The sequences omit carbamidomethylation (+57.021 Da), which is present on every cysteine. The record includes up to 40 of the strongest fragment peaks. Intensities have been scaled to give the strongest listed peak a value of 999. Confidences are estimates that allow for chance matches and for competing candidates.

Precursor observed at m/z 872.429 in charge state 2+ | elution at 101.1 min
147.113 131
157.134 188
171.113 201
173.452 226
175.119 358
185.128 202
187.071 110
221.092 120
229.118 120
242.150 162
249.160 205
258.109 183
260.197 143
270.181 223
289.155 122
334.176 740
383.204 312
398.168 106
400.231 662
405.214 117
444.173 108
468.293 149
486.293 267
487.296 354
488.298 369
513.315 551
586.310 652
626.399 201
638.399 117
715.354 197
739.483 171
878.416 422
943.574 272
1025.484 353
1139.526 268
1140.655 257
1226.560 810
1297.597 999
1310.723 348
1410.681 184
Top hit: LGYIASNFYEWPQR, probability 0.99
PTMs: none | Elemental formula: C83H114N20O22 | Intensity explained: 58% | Bonds covered: 11 of 13 | Protein: UDP-N-acetylmuramoyl-L-alanyl-D-glutamate--2,6-diaminopimelate ligase (murE, Q8R635) | Taxon: Fusobacterium nucleatum | Measured neutral mass: 1742.843 Da | Order not shown by the fragments: L1-G2, P12-Q13
Peak labels: 1297.597: y10 | 1226.560: y9 | 334.176: b3 | 400.231: y3 | 586.310: y4 | 878.416: y6 | 175.119: y1 | 1025.484: y7 | 383.204: y3-NH3 | 1139.526: y8 | 185.128: IA internal | 171.113: b2 | 715.354: y5 | 157.134: IA-CO internal | 1410.681: y11 | 221.092: GY internal | 405.214: GYIA internal

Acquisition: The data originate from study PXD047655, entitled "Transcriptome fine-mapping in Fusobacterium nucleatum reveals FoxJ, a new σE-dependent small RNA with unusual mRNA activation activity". The specimen is from Fusobacterium nucleatum subsp. nucleatum ATCC 23726. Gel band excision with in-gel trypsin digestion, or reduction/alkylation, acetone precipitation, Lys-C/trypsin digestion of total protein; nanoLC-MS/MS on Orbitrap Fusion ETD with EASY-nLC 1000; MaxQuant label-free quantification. The sample: strain: ATCC 23726; material: cells; genome: NZ_CP028109.1. Protein digestion was performed with trypsin. Mass spectrometer: Orbitrap Fusion. Fragmentation method: HCD.